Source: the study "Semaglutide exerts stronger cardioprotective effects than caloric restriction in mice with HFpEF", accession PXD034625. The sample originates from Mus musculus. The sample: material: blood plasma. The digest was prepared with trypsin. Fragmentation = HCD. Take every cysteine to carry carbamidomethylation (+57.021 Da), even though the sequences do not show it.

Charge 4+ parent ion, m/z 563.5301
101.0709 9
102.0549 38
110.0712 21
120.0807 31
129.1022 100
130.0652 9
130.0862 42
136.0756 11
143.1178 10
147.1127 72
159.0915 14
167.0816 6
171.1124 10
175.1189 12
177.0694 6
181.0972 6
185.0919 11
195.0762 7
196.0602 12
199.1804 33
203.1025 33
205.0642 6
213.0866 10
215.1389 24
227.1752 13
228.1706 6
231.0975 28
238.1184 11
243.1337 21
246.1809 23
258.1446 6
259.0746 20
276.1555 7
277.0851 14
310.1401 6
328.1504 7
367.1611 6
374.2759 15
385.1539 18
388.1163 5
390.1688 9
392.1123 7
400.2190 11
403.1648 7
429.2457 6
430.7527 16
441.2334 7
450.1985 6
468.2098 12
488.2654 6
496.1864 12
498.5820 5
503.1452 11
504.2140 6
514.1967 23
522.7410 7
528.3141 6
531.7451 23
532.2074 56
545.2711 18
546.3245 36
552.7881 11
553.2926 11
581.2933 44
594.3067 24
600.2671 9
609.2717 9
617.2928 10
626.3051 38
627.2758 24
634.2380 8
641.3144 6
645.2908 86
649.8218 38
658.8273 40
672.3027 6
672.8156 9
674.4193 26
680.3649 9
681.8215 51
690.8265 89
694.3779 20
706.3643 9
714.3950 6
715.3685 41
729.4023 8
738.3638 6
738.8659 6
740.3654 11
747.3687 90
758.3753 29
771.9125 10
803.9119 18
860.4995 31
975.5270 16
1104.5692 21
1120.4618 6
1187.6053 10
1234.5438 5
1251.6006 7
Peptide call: M(+15.99)GPTELLIEM(+15.99)EDWKGDKVK
Probability correct: 0.99
PTMs: oxidation on M1 and oxidation on M10 | Formula: C98H159N23O33S2 | Theoretical neutral mass: 2250.0912 Da | Matched intensity: 80% | Cleavages seen: 15 of 18 | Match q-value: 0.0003
Fragment matches: immonium E 102.0549, y1-H2O 129.1022, y1-NH3 130.0862, y1 147.1127, immonium W 159.0915, a2 177.0694, int(LL-CO) 199.1804, int(TE-CO) 203.1025, b2 205.0642, int(TE-H2O) 213.0866, int(EL-CO) 215.1389, int(LL) 227.1752, y2-H2O 228.1706, int(TE) 231.0975, b3-CH4SO 238.1184, int(EL) 243.1337, y2 246.1809, int(EM(+15.99)-H2O) 259.0746, int(EM(+15.99)) 277.0851, int(PTE-H2O) 310.1401, int(PTE) 328.1504, y3 374.2759, b4-H2O 385.1539, int(IEM(+15.99)) 390.1688, int(M(+15.99)ED) 392.1123, int(GDKV) 400.2190, b4 403.1648, int(KGDK) 429.2457, y7++ 430.7527, int(PTEL) 441.2334, b5-CH4SO 468.2098, y8++ 488.2654, y12+++ 498.5820, a5 504.2140, b5-H2O 514.1967, y5-H2O 528.3141, b5 532.2074, y5 546.3245, y9++ 552.7881, y9++ iso1 553.2926, b6-CH4SO 581.2933, y10-CH4SO++ 594.3067, a6 617.2928, y10++ 626.3051, b6-H2O 627.2758, b6 645.2908, y11-CH4SO++ 658.8273, y6 674.4193, y11-H2O++ 681.8215, y11++ 690.8265, b7-CH4SO 694.3779, y12-CH4SO++ 715.3685, y12-H2O++ 738.3638, y12-H2O++ iso1 738.8659, b7-H2O 740.3654, y12++ 747.3687, b7 758.3753, y13-CH4SO++ 771.9125, y13++ 803.9119, y7 860.4995, y8 975.5270, y9 1104.5692, y10-CH4SO 1187.6053, y10 1251.6006